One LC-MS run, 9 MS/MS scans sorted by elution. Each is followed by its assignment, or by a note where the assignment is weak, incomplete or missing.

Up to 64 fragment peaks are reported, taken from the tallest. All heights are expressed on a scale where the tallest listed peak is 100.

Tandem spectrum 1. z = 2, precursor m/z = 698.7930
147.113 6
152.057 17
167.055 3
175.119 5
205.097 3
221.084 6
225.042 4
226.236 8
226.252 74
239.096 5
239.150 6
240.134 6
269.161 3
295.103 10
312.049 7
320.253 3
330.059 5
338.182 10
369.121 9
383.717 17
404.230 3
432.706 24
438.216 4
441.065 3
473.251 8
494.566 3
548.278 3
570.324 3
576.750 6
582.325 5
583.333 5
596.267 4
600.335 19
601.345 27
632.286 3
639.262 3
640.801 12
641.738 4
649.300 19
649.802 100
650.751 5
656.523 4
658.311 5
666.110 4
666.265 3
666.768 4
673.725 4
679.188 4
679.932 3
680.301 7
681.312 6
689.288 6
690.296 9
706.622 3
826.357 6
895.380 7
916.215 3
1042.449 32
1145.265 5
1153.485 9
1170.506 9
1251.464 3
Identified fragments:
* 175.12 = y1
* 338.18 = y2
* 596.27 = y4
* 826.36 = y6
* 404.23 = b3
* 895.38 = y7-H3PO4
* 1042.45 = y8-H3PO4
* 1170.51 = y9-H3PO4
* 1251.46 = y9-NH3
* 239.15 = b2-H2O
* 240.13 = b2-NH3
* 473.25 = b4-H3PO4
* 649.80 = parent-H3PO4(2+)
Putative IDs:
1. KQFS(+79.97)TEEEYR	98%
Residues the ladder does not order: K1-F3, T5-E6

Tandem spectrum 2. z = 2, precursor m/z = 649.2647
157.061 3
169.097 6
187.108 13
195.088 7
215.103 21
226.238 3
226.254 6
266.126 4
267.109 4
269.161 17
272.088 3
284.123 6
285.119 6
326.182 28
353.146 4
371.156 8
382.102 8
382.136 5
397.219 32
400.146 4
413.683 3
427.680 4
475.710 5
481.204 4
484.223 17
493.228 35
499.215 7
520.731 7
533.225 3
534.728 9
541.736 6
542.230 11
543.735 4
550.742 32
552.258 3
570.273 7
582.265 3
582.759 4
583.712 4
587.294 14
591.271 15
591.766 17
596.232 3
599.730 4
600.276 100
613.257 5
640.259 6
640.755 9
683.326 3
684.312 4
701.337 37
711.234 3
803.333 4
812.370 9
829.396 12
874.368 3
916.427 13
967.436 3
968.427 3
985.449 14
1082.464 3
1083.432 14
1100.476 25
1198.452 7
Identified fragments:
* 916.43 = y7
* 1083.43 = y8
* 1198.45 = y9
* 599.73 = y9(2+)
* 215.10 = b2
* 382.10 = b3
* 493.23 = y4-NH3
* 985.45 = y8-H3PO4
* 1100.48 = y9-H3PO4
* 550.74 = y9-H3PO4(2+)
* 284.12 = b3-H3PO4
* 187.11 = a2
* 600.28 = parent-H3PO4(2+)
* 640.26 = parent-H2O(2+)
* 640.76 = parent-NH3(2+)
Putative IDs:
1. VDS(+79.97)FMQFTDK	30%

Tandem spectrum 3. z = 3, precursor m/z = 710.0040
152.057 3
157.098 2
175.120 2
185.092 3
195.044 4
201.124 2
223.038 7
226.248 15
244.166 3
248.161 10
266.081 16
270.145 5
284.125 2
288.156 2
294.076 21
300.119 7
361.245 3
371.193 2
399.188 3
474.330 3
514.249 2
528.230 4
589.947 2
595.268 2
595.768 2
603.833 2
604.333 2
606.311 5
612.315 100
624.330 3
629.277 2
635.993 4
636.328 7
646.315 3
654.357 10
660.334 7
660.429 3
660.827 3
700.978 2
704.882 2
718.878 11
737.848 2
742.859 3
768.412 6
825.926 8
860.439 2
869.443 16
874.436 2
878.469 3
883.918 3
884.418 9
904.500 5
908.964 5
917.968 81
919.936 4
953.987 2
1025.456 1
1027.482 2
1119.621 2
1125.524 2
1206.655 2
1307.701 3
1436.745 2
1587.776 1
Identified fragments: no ion series assigned
Putative IDs: unidentified

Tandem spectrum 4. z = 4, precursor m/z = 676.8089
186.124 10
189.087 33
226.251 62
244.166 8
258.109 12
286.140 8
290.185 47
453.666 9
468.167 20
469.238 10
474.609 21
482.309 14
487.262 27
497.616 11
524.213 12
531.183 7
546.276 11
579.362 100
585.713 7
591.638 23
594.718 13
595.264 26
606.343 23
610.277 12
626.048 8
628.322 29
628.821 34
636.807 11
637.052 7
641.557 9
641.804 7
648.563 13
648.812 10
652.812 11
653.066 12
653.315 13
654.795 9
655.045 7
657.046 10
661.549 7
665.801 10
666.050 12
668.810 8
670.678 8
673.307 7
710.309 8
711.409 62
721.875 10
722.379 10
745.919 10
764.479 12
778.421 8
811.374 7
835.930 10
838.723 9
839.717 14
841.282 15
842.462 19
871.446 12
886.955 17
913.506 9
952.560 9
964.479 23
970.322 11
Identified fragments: no ion series assigned
Putative IDs: none found

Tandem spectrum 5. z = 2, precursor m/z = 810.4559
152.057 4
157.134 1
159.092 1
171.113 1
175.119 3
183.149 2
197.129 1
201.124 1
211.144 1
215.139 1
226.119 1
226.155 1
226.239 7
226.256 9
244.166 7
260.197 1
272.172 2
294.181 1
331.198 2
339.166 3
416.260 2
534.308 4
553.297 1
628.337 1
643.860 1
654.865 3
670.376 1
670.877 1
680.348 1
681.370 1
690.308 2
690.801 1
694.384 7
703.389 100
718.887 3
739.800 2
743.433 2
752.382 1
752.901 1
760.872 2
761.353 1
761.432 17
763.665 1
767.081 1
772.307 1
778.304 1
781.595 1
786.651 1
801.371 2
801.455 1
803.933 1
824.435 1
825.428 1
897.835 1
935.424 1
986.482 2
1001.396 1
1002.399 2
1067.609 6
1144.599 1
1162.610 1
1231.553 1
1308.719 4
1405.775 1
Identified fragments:
* 244.17 = y2
* 1067.61 = y11
* 534.31 = y11(2+)
* 1308.72 = y14
* 654.87 = y14(2+)
* 1405.78 = y15
* 703.39 = y15(2+)
* 215.14 = b2
* 553.30 = b6
* 226.16 = y2-H2O
* 694.38 = y15-H2O(2+)
* 197.13 = b2-H2O
* 294.18 = b3-H2O
* 801.46 = parent-H2O(2+)
* 183.15 = int(PI-CO)
* 201.12 = int(LS)
* 211.14 = int(PI)
* 339.17 = int(PPGS)
Putative IDs:
1. LTPPGSPPILSASGTPK	85%
Residues the ladder does not order: L1-T2, P4-S6, P7-T15, P16-K17

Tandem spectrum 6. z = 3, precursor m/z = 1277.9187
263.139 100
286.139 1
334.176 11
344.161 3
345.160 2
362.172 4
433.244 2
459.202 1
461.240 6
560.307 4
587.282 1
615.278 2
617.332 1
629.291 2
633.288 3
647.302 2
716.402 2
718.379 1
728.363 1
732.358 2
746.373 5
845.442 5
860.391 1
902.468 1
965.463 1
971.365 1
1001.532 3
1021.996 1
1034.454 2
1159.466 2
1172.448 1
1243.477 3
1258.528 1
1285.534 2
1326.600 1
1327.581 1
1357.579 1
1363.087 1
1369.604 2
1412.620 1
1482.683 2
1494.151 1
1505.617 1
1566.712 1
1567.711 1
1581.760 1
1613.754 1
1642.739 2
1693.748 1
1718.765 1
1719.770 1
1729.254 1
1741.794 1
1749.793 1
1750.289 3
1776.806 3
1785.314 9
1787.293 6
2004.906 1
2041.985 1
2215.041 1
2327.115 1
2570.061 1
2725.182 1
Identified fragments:
* 1642.74 = y12
* 1749.79 = y27(2+)
* 1785.31 = y28(2+)
* 1776.81 = y28-NH3(2+)
* 1750.29 = y27(2+)+i
Putative IDs:
1. MMAANLYYNQIENLMFELSMWRC(+57.02)TDEFRVR	20%
2. EGVRPDLKTY(+79.97)S(+79.97)VLVDC(+57.02)LC(+57.02)M(+15.99)VGRVDEGLHYFK	15%
3. EGVRPDLKTYS(+79.97)VLVDC(+57.02)LC(+57.02)M(+15.99)VGRVDEGLHY(+79.97)FK	5%

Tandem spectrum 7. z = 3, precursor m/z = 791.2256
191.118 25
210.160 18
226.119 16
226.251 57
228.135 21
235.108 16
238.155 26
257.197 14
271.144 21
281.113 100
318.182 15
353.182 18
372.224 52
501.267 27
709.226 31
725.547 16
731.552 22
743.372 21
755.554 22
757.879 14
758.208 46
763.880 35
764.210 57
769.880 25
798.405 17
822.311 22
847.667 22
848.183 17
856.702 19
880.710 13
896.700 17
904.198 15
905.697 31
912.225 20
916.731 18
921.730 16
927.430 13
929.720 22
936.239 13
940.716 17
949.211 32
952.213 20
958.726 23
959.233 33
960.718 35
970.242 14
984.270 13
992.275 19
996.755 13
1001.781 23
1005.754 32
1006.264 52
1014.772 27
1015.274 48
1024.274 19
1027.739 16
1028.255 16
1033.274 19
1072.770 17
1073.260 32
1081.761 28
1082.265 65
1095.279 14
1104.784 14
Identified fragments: no ion series assigned
Putative IDs: not identified

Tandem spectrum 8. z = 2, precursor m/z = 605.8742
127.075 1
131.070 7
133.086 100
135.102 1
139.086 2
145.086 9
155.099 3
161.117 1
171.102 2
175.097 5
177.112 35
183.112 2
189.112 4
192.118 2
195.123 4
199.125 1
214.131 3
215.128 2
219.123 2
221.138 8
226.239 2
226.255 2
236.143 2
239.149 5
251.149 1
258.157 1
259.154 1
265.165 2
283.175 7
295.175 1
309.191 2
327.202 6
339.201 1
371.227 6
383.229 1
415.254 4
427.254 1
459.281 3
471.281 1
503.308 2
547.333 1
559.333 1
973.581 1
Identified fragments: no ion series assigned
Putative IDs: not identified

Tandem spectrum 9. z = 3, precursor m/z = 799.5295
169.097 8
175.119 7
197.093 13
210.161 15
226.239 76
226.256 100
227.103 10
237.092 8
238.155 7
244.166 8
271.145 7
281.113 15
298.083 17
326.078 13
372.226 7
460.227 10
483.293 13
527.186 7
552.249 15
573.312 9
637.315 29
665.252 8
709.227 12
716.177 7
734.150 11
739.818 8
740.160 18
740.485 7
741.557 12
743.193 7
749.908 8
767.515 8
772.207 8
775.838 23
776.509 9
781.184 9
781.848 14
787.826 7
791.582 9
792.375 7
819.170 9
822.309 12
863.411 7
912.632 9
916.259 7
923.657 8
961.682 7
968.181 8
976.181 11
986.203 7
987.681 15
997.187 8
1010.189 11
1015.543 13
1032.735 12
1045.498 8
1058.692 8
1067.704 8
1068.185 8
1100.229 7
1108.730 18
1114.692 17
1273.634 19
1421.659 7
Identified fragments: no ion series assigned
Putative IDs: not identified

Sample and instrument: The sample originates from Arabidopsis thaliana. The sample: strain: Col-0; genotype: wild type; material: shoot; treatment: abscisic acid (ABA); dose: 50 µM; time: 90 min; extract: phosphopeptide enrichment (HAMMOC). Enzyme: trypsin. The instrument in this experiment was Q Exactive; ions were fragmented by HCD.